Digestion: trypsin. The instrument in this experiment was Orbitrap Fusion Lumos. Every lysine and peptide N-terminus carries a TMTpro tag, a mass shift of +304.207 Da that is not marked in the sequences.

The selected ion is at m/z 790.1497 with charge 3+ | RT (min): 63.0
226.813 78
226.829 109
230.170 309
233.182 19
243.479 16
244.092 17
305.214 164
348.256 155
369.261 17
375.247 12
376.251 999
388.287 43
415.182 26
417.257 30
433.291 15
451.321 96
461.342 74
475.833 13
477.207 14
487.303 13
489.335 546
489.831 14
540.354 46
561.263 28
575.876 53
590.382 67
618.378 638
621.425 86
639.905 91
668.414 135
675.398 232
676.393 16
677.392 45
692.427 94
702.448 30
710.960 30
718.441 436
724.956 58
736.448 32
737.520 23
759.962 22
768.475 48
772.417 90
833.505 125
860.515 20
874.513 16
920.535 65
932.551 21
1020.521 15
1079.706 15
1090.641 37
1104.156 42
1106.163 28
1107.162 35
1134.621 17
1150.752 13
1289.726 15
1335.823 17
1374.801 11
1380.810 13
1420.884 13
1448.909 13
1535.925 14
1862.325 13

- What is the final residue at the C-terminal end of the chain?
  K, that is, lysine.

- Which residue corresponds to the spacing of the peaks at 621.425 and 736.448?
  The gap is 115.023, which matches aspartate (D), residue mass 115.027.

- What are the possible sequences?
  1. KQLTAQGLSPDGLK	0.99

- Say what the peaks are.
  tag ion = 305.214; b1++ = 369.261; y5++ = 417.257; b2++ = 433.291; y1 = 451.321; b3++ = 489.831; b4++ = 540.354; b5++ = 575.876; y3 = 621.425; b6++ = 639.905; b7++ = 668.414; y4-H2O = 718.441; b8++ = 724.956; y4 = 736.448; b1 = 737.520; b9-NH3++ = 759.962; b9++ = 768.475; y5 = 833.505; b11++ = 874.513; y6 = 920.535; b4 = 1079.706; y8 = 1090.641; b5 = 1150.752; y10 = 1289.726; b7 = 1335.823; b8 = 1448.909; b9 = 1535.925

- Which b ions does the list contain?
  b1, b2, b3, b4, b5, b6, b7, b8, b9 and b11.

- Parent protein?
  Penicillin-binding protein 1B (mrcB, Q6MI27), residues 405 to 418.